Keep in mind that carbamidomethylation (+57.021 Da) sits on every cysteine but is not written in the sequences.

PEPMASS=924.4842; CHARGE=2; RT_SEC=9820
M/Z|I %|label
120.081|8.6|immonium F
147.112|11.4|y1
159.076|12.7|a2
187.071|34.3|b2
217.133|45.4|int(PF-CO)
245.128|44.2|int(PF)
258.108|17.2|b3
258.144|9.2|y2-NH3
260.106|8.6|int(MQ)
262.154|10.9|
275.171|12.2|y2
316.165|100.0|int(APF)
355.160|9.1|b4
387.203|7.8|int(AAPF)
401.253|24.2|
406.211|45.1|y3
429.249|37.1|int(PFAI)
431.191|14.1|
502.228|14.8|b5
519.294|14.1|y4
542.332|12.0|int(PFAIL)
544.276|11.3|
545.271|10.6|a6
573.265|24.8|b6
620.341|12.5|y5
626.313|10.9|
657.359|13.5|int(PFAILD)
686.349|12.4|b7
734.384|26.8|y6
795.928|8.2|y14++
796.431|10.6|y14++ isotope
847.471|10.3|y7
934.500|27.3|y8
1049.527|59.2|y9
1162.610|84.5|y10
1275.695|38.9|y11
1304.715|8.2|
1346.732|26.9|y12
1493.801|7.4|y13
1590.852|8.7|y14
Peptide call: DAAPFAILDSINTIMQK
Reliability: high
Other contenders: none in contention
Formula: C82H134N20O26S
Calculated monoisotopic mass: 1846.9499 Da
Precursor error: +2.1 ppm
Cleavages seen: 15 of 16
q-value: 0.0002
Order taken from the database: D1-A2

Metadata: Recorded for this sample: organism: microbial mat metagenome (Epsilon- and Gammaproteobacteria); material: filamentous microbial biofilm; setting: shallow-water marine gas vent, about 3 m depth; extract: total protein, Laemmli buffer and urea, in-gel trypsin digest; method: label-free nanoLC-MS/MS, C18, Q Exactive HF, data-dependent acquisition. Proteolytic enzyme: trypsin.